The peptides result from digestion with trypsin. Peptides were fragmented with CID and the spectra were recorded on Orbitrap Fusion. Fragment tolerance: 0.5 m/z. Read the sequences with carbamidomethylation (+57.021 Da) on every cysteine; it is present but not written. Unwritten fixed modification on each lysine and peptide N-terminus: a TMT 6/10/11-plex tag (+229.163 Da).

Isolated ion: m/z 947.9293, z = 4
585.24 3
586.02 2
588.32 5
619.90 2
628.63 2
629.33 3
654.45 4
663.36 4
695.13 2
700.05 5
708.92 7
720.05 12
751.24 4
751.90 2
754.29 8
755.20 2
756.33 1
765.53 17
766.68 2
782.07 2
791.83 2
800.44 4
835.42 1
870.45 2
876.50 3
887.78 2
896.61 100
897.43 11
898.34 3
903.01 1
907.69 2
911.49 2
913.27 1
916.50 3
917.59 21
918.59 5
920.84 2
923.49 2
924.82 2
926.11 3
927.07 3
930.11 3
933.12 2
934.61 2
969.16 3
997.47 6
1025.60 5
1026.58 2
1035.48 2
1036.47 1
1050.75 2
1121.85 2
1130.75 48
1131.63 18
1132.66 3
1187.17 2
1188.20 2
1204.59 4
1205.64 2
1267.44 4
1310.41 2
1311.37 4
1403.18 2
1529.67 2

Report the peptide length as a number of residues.
It has 31 residues.

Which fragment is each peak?
1035.48 y9 | 911.49 y15^2+ | 969.16 y16^2+ +D | 1025.60 y17^2+ +L | 1130.75 y19^2+ +PI | 754.29 y19^3+ | 1187.17 y20^2+ +I | 800.44 b5 | 585.24 b9^2+ | 708.92 b11^2+ +SC | 765.53 b12^2+ +I | 870.45 b14^2+ +PI | 1036.47 y9 isotope

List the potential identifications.
GHSECPSGQSCIPILDDQCFVHPCTGVGECR (prob. 90%)

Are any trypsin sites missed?
Missed cleavages: none.